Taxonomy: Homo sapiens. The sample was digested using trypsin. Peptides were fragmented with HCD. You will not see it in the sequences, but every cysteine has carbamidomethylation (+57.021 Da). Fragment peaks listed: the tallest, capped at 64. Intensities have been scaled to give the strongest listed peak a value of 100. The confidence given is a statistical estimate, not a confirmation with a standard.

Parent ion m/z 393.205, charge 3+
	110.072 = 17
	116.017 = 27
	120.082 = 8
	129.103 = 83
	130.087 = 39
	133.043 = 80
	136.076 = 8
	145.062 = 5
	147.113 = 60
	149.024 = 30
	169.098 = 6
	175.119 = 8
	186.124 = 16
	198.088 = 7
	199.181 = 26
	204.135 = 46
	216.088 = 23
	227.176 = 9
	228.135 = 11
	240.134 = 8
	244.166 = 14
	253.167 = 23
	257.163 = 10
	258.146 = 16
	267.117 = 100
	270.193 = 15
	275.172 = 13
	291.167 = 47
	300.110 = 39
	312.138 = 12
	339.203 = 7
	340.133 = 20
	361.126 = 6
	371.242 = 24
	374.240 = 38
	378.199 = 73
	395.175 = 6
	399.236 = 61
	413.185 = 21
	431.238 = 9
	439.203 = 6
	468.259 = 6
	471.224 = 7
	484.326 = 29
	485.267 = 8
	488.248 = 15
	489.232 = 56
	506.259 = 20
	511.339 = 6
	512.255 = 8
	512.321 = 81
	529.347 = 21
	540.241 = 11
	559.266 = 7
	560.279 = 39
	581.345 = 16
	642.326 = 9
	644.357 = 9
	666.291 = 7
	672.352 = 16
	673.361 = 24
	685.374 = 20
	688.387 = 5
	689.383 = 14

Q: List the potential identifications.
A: LRELCQSSGK
Est. probability: 99%
Not ruled out: none

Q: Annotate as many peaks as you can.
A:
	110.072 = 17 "?"
	116.017 = 27 "?"
	120.082 = 8 "?"
	129.103 = 83 "y1-H2O"
	130.087 = 39 "y1-NH3"
	133.043 = 80 "imm. C(cam)"
	136.076 = 8 "?"
	145.062 = 5 "?"
	147.113 = 60 "y1"
	149.024 = 30 "?"
	169.098 = 6 "?"
	175.119 = 8 "?"
	186.124 = 16 "y2-H2O"
	198.088 = 7 "?"
	199.181 = 26 "?"
	204.135 = 46 "y2"
	216.088 = 23 "?"
	227.176 = 9 "?"
	228.135 = 11 "?"
	240.134 = 8 "?"
	244.166 = 14 "?"
	253.167 = 23 "b2-NH3"
	257.163 = 10 "?"
	258.146 = 16 "?"
	267.117 = 100 "?"
	270.193 = 15 "b2"
	275.172 = 13 "?"
	291.167 = 47 "y3"
	300.110 = 39 "?"
	312.138 = 12 "?"
	339.203 = 7 "?"
	340.133 = 20 "?"
	361.126 = 6 "?"
	371.242 = 24 "a3"
	374.240 = 38 "?"
	378.199 = 73 "y4"
	395.175 = 6 "?"
	399.236 = 61 "b3"
	413.185 = 21 "?"
	431.238 = 9 "?"
	439.203 = 6 "?"
	468.259 = 6 "?"
	471.224 = 7 "?"
	484.326 = 29 "a4"
	485.267 = 8 "?"
	488.248 = 15 "y5-H2O"
	489.232 = 56 "y5-NH3"
	506.259 = 20 "y5"
	511.339 = 6 "?"
	512.255 = 8 "?"
	512.321 = 81 "b4"
	529.347 = 21 "?"
	540.241 = 11 "?"
	559.266 = 7 "int. RELC"
	560.279 = 39 "?"
	581.345 = 16 "?"
	642.326 = 9 "?"
	644.357 = 9 "a5"
	666.291 = 7 "y6"
	672.352 = 16 "b5"
	673.361 = 24 "?"
	685.374 = 20 "?"
	688.387 = 5 "?"
	689.383 = 14 "?"